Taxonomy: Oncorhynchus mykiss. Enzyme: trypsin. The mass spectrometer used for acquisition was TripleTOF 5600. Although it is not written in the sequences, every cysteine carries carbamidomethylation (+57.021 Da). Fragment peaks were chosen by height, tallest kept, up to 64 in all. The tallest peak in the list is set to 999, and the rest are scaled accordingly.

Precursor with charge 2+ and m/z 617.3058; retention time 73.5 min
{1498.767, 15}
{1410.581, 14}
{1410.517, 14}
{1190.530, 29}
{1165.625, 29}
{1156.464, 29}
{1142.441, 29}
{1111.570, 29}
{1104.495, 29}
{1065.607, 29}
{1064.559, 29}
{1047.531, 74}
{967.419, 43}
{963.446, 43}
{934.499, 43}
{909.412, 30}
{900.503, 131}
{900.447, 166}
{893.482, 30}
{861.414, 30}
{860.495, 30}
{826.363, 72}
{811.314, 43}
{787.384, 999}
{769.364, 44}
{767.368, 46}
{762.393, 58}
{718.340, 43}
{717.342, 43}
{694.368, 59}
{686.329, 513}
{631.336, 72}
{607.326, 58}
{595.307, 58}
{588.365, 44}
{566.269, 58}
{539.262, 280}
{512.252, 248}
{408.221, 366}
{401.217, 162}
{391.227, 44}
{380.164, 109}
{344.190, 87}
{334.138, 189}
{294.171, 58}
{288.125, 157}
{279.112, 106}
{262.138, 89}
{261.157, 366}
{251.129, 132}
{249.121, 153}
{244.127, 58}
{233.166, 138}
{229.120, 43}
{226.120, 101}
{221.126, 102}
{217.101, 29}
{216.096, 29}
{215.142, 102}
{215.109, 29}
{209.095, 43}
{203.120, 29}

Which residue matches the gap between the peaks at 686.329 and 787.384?
Gap of 101.055 observed, consistent with residue mass 101.048 for threonine (T).

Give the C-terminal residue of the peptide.
That is lysine (K).

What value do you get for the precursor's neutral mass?
Mass (neutral) 1232.597 Da, computed as (m/z − 1.00728) × 2.

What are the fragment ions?
221.126 TF-CO internal, 244.127 y2-NH3, 249.121 TF internal, 261.157 y2, 279.112 FM internal, 334.138 b3, 380.164 TFM internal, 408.221 y3, 539.262 y4, 686.329 y5, 769.364 y6-H2O, 787.384 y6, 1047.531 y8

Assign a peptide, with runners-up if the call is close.
EGFITFMFNK, 0.99

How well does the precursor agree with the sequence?
Against the calculated m/z of 617.3023, the error is +5.7 ppm.

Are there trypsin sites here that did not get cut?
None were missed.

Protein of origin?
Lysosome-associated membrane glycoprotein 2-like luminal domain-containing protein (cd68, A0A8C7RMJ0), residues 224 to 233; the same sequence is also encoded elsewhere (other genes: 1).